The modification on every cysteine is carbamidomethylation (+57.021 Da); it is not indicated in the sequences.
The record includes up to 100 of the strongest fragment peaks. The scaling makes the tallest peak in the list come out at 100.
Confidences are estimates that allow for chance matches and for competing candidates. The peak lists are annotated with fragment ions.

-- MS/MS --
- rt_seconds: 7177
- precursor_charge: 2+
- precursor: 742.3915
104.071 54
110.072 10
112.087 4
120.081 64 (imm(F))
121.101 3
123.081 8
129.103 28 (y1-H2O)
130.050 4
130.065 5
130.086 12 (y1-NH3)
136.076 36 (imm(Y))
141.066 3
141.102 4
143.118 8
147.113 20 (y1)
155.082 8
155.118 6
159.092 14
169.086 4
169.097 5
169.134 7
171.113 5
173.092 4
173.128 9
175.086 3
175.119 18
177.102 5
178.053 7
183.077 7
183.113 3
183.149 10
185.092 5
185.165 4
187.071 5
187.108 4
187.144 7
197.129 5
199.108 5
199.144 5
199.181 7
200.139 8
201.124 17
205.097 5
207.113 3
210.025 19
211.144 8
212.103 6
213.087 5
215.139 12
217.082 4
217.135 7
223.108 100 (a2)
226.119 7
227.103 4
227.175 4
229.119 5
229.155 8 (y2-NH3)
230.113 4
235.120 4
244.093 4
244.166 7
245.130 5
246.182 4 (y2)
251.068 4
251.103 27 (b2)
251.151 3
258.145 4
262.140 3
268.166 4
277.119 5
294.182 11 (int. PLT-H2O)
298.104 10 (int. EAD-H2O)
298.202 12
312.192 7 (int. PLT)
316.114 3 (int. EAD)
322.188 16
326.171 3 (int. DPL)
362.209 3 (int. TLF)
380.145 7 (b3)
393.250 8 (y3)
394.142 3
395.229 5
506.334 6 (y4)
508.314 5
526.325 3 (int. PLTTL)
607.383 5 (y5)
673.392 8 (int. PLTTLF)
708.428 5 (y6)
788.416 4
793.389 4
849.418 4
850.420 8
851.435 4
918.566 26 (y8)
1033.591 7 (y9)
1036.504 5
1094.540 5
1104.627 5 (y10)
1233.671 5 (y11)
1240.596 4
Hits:
1. SYEADPLTTLFVK	99%
Molecular formula: C69H106N14O22; Precursor error: +5.3 ppm; Matched intensity: 45%; Bonds covered: 10 of 12

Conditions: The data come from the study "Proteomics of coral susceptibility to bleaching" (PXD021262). Recorded for this sample: organism: Montipora capitata; material: coral tissue and skeletal matrix. Proteolytic enzyme: trypsin. Spectra were acquired by HCD fragmentation; the instrument was Q Exactive.